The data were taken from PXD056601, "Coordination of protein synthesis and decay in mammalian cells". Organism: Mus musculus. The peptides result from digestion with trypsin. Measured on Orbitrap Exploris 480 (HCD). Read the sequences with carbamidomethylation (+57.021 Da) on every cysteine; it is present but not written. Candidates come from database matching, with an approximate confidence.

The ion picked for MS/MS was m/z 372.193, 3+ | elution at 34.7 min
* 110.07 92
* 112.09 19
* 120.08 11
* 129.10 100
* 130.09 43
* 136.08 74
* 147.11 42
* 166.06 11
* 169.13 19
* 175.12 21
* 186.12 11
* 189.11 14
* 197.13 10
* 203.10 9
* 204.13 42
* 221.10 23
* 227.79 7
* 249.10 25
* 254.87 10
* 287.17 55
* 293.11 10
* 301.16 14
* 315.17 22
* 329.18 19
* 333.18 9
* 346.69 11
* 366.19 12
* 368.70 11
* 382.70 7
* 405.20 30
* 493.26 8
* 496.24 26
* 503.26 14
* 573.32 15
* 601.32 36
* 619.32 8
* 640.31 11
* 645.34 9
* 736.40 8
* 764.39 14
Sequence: EHRPVYEGK (99%)
Elemental formula: C49H75N15O15; Bond coverage: 6 of 8; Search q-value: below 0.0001; Source protein: Formin-like protein 3 (Fmnl3, Q6ZPF4); Organism: Mus musculus; Observed mass: 1113.557 Da; Residues whose order the peaks leave open: H2-R3, P4-V5
Assigned peaks:
110.07  immonium H
112.09  immonium R-17
129.10  y1-18
130.09  y1-17
136.08  immonium Y
147.11  y1
169.13  int(PV-28)
186.12  y2-18
197.13  int(PV)
203.10  b3-18(2+)
204.13  y2
249.10  b2-18
293.11  int(YE)
301.16  b5-18(2+)
315.17  y3-18
329.18  y8(3+)
333.18  y3
346.69  y6(2+)
366.19  p-18(3+)
382.70  b6-18(2+)
405.20  b3-18
493.26  y8(2+)
496.24  y4
601.32  b5-18
619.32  b5
764.39  b6-18